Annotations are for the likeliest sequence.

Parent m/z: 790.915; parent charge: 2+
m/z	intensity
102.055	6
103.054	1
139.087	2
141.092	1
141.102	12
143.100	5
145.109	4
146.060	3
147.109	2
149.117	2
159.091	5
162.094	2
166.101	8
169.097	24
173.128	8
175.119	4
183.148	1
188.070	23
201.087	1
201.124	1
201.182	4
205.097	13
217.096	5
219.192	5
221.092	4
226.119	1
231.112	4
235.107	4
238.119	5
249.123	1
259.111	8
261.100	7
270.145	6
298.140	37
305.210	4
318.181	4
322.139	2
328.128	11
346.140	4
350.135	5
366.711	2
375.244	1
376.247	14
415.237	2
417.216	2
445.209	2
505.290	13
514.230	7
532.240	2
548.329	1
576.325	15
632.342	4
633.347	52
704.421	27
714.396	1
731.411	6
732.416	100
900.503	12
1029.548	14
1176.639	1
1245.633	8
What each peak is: 205.097 -> y1, 318.181 -> y2, 376.247 -> b1, 505.290 -> b2, 576.325 -> b3, 633.347 -> b4, 732.416 -> b5, 900.503 -> b7, 1029.548 -> b8, 714.396 -> b5-H2O, 1245.633 -> b10-H2O, 548.329 -> a3, 704.421 -> a5, 141.102 -> internal PA-CO, 169.097 -> internal PA, 173.128 -> internal SI-CO, 201.087 -> internal EA, 201.124 -> internal SI, 217.096 -> internal FS-H2O, 235.107 -> internal FS, 298.140 -> internal PAE, 445.209 -> internal PAEF, 532.240 -> internal PAEFS, 102.055 -> immonium E, 159.091 -> immonium W, 305.210 -> cleaved tag
Likeliest peptide: [+304.2054]-AEAGVPAEFSIW (firm)
Bonds covered: 9 of 11 | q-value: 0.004 | Neutral mass: 1579.815 Da

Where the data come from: Proteolysis was carried out with trypsin. Instrument used: Q Exactive.